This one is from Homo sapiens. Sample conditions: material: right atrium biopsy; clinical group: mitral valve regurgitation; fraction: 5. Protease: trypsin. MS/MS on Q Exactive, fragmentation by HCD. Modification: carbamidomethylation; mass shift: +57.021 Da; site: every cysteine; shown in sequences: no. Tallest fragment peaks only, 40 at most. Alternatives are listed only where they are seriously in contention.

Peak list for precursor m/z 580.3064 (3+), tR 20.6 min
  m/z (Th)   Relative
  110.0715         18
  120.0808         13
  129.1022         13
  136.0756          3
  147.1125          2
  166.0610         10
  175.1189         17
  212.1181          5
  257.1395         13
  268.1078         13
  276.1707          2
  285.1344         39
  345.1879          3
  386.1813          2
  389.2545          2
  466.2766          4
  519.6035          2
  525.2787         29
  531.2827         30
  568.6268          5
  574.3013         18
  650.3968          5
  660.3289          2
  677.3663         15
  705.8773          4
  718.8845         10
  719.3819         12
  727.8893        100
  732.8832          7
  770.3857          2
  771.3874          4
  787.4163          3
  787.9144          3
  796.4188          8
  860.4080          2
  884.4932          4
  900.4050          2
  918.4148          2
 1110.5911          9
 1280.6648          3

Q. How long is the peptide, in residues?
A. 14 residues long.

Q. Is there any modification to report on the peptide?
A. None.

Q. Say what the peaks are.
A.
  175.1189 y1 +R
  466.2766 y3 +YK
  650.3968 y5 +AI
  884.4932 y7 +SF
  1110.5911 y9 +PE
  677.3663 y11^2 +SR
  727.8893 y12^2 +T
  796.4188 y13^2 +H
  531.2827 y13^3
  285.1344 b2 +FH
  386.1813 b3 +T
  718.8845 y12-18^2
  719.3819 y12-17^2
  787.4163 y13-18^2
  257.1395 a2
  574.3013 prec-18^3
  345.1879 int(TSR)
  110.0715 imm H
  120.0808 imm F
  136.0756 imm Y
  787.9144 y13-18^2+i

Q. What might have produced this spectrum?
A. FHTSRPESFAIYKR 99%